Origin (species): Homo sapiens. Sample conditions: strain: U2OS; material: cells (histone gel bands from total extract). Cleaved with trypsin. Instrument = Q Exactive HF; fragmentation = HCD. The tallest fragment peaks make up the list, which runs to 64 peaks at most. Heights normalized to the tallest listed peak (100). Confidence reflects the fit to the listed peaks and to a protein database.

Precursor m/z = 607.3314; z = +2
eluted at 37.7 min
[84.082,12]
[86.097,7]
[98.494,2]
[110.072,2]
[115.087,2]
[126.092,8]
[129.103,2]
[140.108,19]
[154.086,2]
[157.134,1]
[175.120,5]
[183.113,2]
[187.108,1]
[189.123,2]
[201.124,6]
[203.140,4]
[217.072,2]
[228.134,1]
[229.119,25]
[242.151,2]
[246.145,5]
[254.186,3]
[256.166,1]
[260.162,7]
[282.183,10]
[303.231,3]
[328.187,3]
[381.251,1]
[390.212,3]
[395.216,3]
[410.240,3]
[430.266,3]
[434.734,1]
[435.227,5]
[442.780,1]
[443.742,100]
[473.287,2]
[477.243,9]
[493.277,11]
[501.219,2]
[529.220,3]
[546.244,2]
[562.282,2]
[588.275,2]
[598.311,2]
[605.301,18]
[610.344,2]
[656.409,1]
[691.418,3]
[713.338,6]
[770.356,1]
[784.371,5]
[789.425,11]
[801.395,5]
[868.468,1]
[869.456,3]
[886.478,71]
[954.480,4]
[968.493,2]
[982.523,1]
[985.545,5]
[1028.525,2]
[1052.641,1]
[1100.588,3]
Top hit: LDVPK(+56.03)QSSQR (very likely)
PTMs: propionylation on K5
Elemental formula: C51H88N16O18
Monoisotopic mass: 1212.6463 Da
Precursor mass error: +1.6 ppm
Explained intensity: 70%
Backbone bonds with an ion: 7 of 9
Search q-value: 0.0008
Organism: Homo sapiens
Order not shown by the fragments: L1-D2, S8-Q9
Fragment ions:
[84.082,12] <?>
[86.097,7] <L/I immonium>
[98.494,2] <?>
[110.072,2] <?>
[115.087,2] <?>
[126.092,8] <?>
[129.103,2] <?>
[140.108,19] <?>
[154.086,2] <?>
[157.134,1] <?>
[175.120,5] <y1>
[183.113,2] <?>
[187.108,1] <?>
[189.123,2] <?>
[201.124,6] <a2>
[203.140,4] <?>
[217.072,2] <?>
[228.134,1] <?>
[229.119,25] <b2>
[242.151,2] <?>
[246.145,5] <?>
[254.186,3] <internal PK(+56.03)-CO>
[256.166,1] <?>
[260.162,7] <?>
[282.183,10] <internal PK(+56.03)>
[303.231,3] <?>
[328.187,3] <b3>
[381.251,1] <internal VPK(+56.03)>
[390.212,3] <y3>
[395.216,3] <y6^2>
[410.240,3] <internal PK(+56.03)Q>
[430.266,3] <?>
[434.734,1] <y7-H2O^2>
[435.227,5] <y7-NH3^2>
[442.780,1] <?>
[443.742,100] <y7^2>
[473.287,2] <?>
[477.243,9] <y4>
[493.277,11] <y8^2>
[501.219,2] <?>
[529.220,3] <?>
[546.244,2] <?>
[562.282,2] <?>
[588.275,2] <y5-NH3>
[598.311,2] <?>
[605.301,18] <y5>
[610.344,2] <?>
[656.409,1] <?>
[691.418,3] <?>
[713.338,6] <?>
[770.356,1] <?>
[784.371,5] <?>
[789.425,11] <y6>
[801.395,5] <?>
[868.468,1] <y7-H2O>
[869.456,3] <y7-NH3>
[886.478,71] <y7>
[954.480,4] <?>
[968.493,2] <?>
[982.523,1] <?>
[985.545,5] <y8>
[1028.525,2] <?>
[1052.641,1] <?>
[1100.588,3] <?>